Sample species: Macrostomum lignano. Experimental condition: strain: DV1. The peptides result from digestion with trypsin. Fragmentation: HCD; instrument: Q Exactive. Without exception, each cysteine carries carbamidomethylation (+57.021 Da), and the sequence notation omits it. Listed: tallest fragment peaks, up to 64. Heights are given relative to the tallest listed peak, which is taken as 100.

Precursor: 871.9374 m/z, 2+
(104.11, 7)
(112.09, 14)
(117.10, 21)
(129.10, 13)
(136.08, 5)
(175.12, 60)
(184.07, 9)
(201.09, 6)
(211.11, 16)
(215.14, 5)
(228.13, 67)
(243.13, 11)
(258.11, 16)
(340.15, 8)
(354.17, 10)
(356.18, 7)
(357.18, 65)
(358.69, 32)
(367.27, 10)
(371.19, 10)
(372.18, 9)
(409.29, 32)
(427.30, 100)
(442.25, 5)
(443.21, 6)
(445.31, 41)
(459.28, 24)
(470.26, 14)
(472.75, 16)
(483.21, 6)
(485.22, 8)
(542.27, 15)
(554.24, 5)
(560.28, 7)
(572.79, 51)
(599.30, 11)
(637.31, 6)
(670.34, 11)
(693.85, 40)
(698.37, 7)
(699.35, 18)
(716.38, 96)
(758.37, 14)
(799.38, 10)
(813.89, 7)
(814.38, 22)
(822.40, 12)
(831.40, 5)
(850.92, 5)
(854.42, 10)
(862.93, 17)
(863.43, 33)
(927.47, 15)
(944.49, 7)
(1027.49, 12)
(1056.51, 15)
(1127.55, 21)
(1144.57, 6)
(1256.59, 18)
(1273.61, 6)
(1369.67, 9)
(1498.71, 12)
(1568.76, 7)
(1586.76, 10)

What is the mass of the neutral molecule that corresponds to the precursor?
Using (m/z − 1.00728) × 2, the mass is 1741.860 Da.

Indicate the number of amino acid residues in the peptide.
The peptide is 14 residues long.

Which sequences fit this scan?
- VQELEAELDQEQRR (prob. 0.99)

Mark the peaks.
175.12 is y1, 459.28 is y3, 716.38 is y5, 831.40 is y6, 944.49 is y7, 472.75 is y7 2+, 1144.57 is y9, 572.79 is y9 2+, 1273.61 is y10, 637.31 is y10 2+, 693.85 is y11 2+, 758.37 is y12 2+, 822.40 is y13 2+, 228.13 is b2, 357.18 is b3, 470.26 is b4, 599.30 is b5, 670.34 is b6, 799.38 is b7, 1027.49 is b9, 1568.76 is b13, 442.25 is y3-NH3, 698.37 is y5-H2O, 699.35 is y5-NH3, 814.38 is y6-NH3, 927.47 is y7-NH3, 1056.51 is y8-NH3, 1127.55 is y9-NH3, 1256.59 is y10-NH3, 1369.67 is y11-NH3, 1498.71 is y12-NH3, 813.89 is y13-NH3 2+, 211.11 is b2-NH3, 340.15 is b3-NH3, 862.93 is p-H2O 2+, 863.43 is p-NH3 2+, 201.09 is int(EA), 215.14 is int(EL-CO), 243.13 is int(EL), 258.11 is int(QE), 354.17 is int(ELE-H2O), 371.19 is int(QEL), 372.18 is int(ELE), 443.21 is int(ELEA), 542.27 is int(QEQR), 112.09 is imm. R-NH3

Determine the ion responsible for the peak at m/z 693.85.
m/z 693.85 is assigned as y11 2+, that is, the last 11 residues (LEAELDQEQRR), charge 2+.

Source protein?
Paramyosin (A0A1I8JI03), residues 1845 to 1858; number of other genes with the same peptide: 3.